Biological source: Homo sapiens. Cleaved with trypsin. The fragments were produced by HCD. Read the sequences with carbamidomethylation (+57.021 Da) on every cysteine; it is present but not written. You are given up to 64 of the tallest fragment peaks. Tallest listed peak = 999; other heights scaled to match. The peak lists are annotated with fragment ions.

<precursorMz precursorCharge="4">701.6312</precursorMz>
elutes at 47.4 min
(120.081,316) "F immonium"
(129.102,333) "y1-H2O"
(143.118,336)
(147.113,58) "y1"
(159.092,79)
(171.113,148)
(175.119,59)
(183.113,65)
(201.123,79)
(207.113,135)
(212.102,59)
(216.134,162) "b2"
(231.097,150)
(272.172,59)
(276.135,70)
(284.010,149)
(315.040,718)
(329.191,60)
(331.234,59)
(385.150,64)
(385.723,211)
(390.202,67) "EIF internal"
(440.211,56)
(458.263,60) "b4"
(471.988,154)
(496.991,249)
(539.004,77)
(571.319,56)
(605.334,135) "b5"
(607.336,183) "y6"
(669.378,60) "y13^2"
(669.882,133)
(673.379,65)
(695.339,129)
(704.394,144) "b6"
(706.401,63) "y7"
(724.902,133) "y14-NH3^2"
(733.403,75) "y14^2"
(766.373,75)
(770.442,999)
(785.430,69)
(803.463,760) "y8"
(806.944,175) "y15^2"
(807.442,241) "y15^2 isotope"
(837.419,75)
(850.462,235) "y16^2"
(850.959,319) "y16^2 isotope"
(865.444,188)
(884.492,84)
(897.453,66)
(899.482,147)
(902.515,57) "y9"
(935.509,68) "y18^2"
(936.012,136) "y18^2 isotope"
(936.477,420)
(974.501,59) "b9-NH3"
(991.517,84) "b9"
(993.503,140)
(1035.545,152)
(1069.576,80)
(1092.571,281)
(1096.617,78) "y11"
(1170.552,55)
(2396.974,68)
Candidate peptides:
  SKEIFVTEGLSFQLQGHVPVASSSKK, probability 0.99
Chemical formula: C126H203N33O39; Calculated monoisotopic mass: 2802.4916 Da; Backbone bonds with an ion: 16 of 25; Protein: Apoptosis facilitator Bcl-2-like protein 14 (BCL2L14, Q9BZR8); Position in protein: 177-202; Species: Homo sapiens